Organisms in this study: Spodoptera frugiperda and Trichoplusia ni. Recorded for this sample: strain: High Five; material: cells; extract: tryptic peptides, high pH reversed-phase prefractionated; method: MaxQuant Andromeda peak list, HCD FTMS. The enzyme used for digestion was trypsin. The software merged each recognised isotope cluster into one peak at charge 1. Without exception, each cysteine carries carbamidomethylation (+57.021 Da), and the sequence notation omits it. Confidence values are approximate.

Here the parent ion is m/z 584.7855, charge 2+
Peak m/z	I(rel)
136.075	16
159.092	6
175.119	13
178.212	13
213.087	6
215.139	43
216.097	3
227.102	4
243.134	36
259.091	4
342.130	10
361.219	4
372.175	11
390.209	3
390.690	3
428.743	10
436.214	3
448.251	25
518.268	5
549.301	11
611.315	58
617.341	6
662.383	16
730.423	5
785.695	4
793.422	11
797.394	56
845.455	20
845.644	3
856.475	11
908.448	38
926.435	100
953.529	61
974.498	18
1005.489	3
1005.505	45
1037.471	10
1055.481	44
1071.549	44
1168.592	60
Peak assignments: 175.119 y1, 361.219 y3, 448.251 y4, 611.315 y5, 797.394 y6, 926.435 y7, 1055.481 y8, 243.134 b2, 372.175 b3, 390.690 y6-17^2, 1037.471 y8-18, 215.139 a2, 259.091 internal-EE, 136.075 immonium Y, 159.092 immonium W
Peptide candidates: {"IEEWYSSVR": "99%"}
Modified residues: none; Chemical formula: C53H77N13O17; Calculated monoisotopic mass: 1167.5560 Da; Taxon: Trichoplusia ni; Neutral mass: 1167.556 Da; Order not fixed by the main ion series: S7-V8